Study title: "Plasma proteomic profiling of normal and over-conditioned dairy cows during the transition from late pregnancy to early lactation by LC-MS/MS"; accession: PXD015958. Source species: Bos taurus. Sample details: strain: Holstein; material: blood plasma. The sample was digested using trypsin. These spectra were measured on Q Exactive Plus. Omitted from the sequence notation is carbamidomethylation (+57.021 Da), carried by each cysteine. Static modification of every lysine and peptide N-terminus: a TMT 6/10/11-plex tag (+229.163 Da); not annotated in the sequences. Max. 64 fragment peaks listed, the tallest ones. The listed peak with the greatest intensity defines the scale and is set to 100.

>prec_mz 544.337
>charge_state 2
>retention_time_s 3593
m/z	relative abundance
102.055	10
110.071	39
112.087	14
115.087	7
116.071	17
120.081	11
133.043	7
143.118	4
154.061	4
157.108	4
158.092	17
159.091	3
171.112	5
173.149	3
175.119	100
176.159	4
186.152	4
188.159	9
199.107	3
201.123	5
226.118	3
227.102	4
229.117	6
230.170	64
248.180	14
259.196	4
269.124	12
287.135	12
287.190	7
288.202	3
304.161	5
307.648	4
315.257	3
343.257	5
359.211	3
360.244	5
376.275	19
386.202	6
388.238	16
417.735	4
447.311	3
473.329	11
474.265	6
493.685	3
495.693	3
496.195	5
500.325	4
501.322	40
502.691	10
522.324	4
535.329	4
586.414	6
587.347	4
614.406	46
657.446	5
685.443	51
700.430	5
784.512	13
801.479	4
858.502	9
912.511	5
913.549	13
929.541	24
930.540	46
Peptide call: GTLLAVER
Confidence in the match: near certain, 99%
Matched intensity: 62%; Bond coverage: 7 of 7; Precursor neutral mass: 1086.659 Da
Assigned peaks:
mz,ion
175.119,y1
304.161,y2
474.265,y4
587.347,y5
700.430,y6
801.479,y7
287.190,b1
388.238,b2
501.322,b3
614.406,b4
685.443,b5
784.512,b6
913.549,b7
157.108,y1-H2O
158.092,y1-NH3
287.135,y2-NH3
386.202,y3-NH3
259.196,a1
360.244,a2
473.329,a3
586.414,a4
657.446,a5
535.329,precursor-H2O++
143.118,int(AV-CO)
171.112,int(AV)
201.123,int(VE-CO)
229.117,int(VE)
102.055,E immonium
112.087,R-NH3 immonium
230.170,tag ion